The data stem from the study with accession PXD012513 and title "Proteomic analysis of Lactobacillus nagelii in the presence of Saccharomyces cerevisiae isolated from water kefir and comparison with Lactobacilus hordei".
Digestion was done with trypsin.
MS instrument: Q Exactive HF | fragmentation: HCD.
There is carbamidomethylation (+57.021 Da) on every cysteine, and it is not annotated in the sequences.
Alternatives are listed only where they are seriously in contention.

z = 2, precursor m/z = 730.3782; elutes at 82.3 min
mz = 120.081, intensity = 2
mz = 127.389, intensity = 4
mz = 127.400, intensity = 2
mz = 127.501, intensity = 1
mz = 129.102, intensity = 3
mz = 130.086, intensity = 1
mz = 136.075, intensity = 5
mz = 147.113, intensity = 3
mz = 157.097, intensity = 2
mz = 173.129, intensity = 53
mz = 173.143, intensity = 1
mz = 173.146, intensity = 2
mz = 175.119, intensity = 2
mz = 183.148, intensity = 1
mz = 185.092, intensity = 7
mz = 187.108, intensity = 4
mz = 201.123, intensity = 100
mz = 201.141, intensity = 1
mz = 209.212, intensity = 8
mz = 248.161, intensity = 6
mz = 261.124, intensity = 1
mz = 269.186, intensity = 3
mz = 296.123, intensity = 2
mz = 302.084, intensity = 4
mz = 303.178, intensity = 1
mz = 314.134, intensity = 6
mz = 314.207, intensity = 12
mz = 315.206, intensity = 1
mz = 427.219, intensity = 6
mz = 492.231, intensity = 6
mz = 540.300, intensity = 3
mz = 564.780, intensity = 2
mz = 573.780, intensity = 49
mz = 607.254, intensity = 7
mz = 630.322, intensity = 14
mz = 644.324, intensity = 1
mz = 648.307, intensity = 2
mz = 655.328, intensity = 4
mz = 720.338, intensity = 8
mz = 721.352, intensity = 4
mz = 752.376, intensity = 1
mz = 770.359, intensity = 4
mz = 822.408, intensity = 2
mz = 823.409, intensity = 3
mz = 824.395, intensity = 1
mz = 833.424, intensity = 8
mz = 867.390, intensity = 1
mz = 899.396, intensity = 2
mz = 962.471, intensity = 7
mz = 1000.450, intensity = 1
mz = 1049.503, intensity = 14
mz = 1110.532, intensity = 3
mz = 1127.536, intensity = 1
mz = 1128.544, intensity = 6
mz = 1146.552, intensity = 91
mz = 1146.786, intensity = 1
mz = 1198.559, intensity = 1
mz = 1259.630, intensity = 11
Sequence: TVIPSELLDDETK, confident
Precursor error: -2.4 ppm
Bonds covered: 10 of 12
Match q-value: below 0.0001
Order not shown by the fragments: T1-V2, D10-E11
Ions assigned:
  201.12 b2
  1146.55 y10
  173.13 a2
  573.78 y10 2+
  1049.50 y9
  630.32 y11 2+
  314.21 b3
  1259.63 y11
  720.34 y6
  833.42 y7
  185.09 int. PS
  962.47 y8
  607.25 y5
  314.13 int. PSE
  248.16 y2
  1128.54 y10-H2O
  427.22 int. IPSE
  492.23 y4
  655.33 int. PSELLD
  129.10 y1-H2O
  147.11 y1
  540.30 int. PSELL
  296.12 int. PSE-H2O
  157.10 int. PS-CO
  564.78 y10-H2O 2+
  130.09 y1-NH3